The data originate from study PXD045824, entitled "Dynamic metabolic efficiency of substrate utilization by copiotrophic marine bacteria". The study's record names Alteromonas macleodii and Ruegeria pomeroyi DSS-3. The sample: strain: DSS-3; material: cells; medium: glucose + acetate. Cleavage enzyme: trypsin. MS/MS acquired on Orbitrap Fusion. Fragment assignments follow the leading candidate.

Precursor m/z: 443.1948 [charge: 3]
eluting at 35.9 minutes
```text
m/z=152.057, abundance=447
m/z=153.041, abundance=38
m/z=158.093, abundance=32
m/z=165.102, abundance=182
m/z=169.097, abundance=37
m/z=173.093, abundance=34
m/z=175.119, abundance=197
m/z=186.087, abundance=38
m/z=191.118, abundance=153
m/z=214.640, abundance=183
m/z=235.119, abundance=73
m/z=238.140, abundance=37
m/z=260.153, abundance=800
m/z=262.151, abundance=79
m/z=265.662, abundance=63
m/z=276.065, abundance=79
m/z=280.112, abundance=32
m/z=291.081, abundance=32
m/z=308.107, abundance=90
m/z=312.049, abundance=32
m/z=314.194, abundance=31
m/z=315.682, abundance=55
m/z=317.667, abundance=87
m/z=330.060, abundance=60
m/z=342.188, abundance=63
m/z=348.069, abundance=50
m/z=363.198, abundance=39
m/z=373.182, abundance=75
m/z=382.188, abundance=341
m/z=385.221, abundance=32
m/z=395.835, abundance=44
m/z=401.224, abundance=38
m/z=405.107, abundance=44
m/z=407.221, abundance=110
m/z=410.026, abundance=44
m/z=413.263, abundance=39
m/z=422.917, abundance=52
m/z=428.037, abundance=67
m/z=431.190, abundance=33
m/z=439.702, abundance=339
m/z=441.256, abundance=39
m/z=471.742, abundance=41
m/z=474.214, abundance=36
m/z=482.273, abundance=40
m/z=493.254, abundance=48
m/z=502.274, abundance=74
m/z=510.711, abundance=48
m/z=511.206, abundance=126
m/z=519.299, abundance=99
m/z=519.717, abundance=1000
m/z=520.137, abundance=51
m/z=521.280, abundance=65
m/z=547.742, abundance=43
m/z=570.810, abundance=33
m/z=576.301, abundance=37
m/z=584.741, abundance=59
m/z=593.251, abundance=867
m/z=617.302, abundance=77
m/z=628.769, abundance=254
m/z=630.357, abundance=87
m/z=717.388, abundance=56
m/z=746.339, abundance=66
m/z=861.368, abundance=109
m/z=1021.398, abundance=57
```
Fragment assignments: y1 +R (175.12); y2 +S (262.15); y4 +TR (519.30); y4^2 (260.15); y5^2 +D (317.67); y6^2 +E (382.19); y7^2 +D (439.70); y8^2 +C[Carbamidomethyl] (519.72); y9^2 +F (593.25); y9^3 (395.84); y10^2 +A (628.77); y1-17 (158.09); y3-17 (401.22); y4-17 (502.27); y5-17 (617.30); y6-17 (746.34); y6-18^2 (373.18); y7-17 (861.37); y7-17^2 (431.19); y8-17 (1021.40); y8-18^2 (510.71); y8-17^2 (511.21); y9-17^2 (584.74); internal-C[Carbamidomethyl]D (276.07); internal-FC[Carbamidomethyl]-28 (280.11); internal-FC[Carbamidomethyl] (308.11); internal-C[Carbamidomethyl]DE (405.11); internal-C[Carbamidomethyl]DED (520.14)
Likeliest peptide: AAFC[Carbamidomethyl]DEDTRSR, very strong, 99%
Elemental formula: C52H82N18O21S; Calculated monoisotopic mass: 1326.5623 Da; Error: +0.2 ppm; Matched intensity: 67%; Bond coverage: 9 of 10; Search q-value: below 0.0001; Protein match: Adenosine deaminase (add, Q5LPC1); Taxon: Ruegeria pomeroyi; Precursor neutral mass: 1326.563 Da; Residues the ladder does not order: T8-R9